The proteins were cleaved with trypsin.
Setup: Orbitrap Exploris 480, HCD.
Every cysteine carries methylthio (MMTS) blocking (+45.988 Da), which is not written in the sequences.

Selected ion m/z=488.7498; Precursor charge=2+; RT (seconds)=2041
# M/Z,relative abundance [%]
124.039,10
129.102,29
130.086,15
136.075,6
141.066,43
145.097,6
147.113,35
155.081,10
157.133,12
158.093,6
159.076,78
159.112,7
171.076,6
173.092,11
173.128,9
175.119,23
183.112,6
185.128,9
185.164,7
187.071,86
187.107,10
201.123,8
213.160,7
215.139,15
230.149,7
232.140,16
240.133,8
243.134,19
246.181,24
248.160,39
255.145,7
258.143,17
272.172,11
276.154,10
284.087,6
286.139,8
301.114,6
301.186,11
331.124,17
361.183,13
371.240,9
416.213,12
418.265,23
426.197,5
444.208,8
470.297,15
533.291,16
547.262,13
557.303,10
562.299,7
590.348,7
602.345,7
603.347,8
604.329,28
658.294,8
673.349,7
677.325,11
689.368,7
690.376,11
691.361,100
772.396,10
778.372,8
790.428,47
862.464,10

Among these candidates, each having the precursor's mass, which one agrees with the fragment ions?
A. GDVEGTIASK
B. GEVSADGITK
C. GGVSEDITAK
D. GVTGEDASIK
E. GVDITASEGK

B. The number of matched b and y ions is 2 for A, 10 for B, 3 for C, 5 for D and 2 for E.

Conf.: almost certain, 99%
Ion assignments: y(1)-H2O (129.10), y(1)-NH3 (130.09), y(1) (147.11), a(2) (159.08), internal-VS-CO (159.11), b(2) (187.07), internal-VS (187.11), internal-IT (215.14), y(2)-H2O (230.15), y(2) (248.16), a(3) (258.14), b(3) (286.14), internal-SADG (331.12), a(5) (416.21), y(4) (418.27), b(5)-H2O (426.20), b(5) (444.21), y(5) (533.29), y(6) (604.33), y(7)-H2O (673.35), y(7) (691.36), y(8) (790.43)
Looks chimeric with: EATDNFGPK [z=2] - y(3) (301.19), y(5) (562.30), y(6) (677.33), y(7) (778.37)